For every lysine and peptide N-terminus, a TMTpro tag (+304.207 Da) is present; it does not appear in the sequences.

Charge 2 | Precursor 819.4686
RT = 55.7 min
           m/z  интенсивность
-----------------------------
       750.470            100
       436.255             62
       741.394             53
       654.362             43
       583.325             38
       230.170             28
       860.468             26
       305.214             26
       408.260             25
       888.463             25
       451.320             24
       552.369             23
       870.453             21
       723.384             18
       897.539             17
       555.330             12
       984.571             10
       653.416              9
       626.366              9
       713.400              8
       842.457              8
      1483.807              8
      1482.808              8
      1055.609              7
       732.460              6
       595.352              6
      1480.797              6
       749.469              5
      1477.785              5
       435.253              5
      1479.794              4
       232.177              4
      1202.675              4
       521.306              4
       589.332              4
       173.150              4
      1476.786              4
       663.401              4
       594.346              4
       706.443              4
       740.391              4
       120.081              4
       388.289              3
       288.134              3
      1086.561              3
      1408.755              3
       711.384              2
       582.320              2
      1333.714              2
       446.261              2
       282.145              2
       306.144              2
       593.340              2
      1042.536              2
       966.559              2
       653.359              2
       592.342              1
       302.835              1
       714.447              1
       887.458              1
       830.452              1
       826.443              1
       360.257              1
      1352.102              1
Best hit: MFASFPTTK - firm, 99%
Modifications: only the fixed ones
Chemical formula: C64[13C]14H122N12[15N]4O19S
Calculated monoisotopic mass: 1636.9144 Da
Cleavages seen: 8 of 8
Measured neutral mass: 1636.923 Da
Order taken from the database: none
Interpreted peaks: F immonium 120.081, internal FAS-H2O 288.134, intact tag 305.214, internal FAS 306.144, a1 408.260, b1 436.255, y1 451.320, y2 552.369, a2 555.330, b2 583.325, a3 626.366, y3 653.416, b3 654.362, a4 713.400, b4-H2O 723.384, y4-H2O 732.460, b4 741.394, y4 750.470, a5 860.468, b5-H2O 870.453, b5 888.463, y5 897.539, y6-H2O 966.559, y6 984.571, y7 1055.609, b7 1086.561, y8 1202.675

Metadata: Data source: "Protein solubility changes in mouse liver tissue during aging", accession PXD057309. Taxon: Mus musculus. Conditions of this sample: run type: fraction series; material: liver; fraction: 15. Digested with trypsin. Mass spectrometer Orbitrap Exploris 480, fragmentation HCD.